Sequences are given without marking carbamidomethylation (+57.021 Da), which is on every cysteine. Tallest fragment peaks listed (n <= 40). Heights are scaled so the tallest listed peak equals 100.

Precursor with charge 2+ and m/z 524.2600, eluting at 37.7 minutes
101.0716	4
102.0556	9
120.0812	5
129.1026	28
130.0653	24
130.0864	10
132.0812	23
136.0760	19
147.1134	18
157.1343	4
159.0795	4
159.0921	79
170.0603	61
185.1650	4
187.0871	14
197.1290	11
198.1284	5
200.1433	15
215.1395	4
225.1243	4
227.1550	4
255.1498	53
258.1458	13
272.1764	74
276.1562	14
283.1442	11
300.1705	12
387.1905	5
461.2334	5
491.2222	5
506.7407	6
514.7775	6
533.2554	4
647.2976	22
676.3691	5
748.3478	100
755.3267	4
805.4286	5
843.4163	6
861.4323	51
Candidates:
- WLTNQEEK - 99%
Precursor error: +2.1 ppm
Source protein: Nesprin-2 (SYNE2, Q8WXH0)
Position in protein: 1958-1965
Organism: Homo sapiens
Observed mass: 1046.505 Da
Marked peaks:
101.0716	4 (imm Q)
102.0556	9 (imm E)
120.0812	5 (?)
129.1026	28 (y1-H2O)
130.0653	24 (?)
130.0864	10 (y1-NH3)
132.0812	23 (?)
136.0760	19 (?)
147.1134	18 (y1)
157.1343	4 (?)
159.0795	4 (?)
159.0921	79 (imm W)
170.0603	61 (?)
185.1650	4 (?)
187.0871	14 (?)
197.1290	11 (internal LT-H2O)
198.1284	5 (?)
200.1433	15 (?)
215.1395	4 (internal LT)
225.1243	4 (?)
227.1550	4 (?)
255.1498	53 (?)
258.1458	13 (y2-H2O)
272.1764	74 (a2)
276.1562	14 (y2)
283.1442	11 (?)
300.1705	12 (b2)
387.1905	5 (y3-H2O)
461.2334	5 (?)
491.2222	5 (?)
506.7407	6 (?)
514.7775	6 (?)
533.2554	4 (y4)
647.2976	22 (y5)
676.3691	5 (?)
748.3478	100 (y6)
755.3267	4 (b6-NH3)
805.4286	5 (?)
843.4163	6 (y7-H2O)
861.4323	51 (y7)

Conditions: Species sampled: Homo sapiens. Experimental condition: strain: MCF7; material: cell line. Protease: trypsin. The fragmentation method was HCD.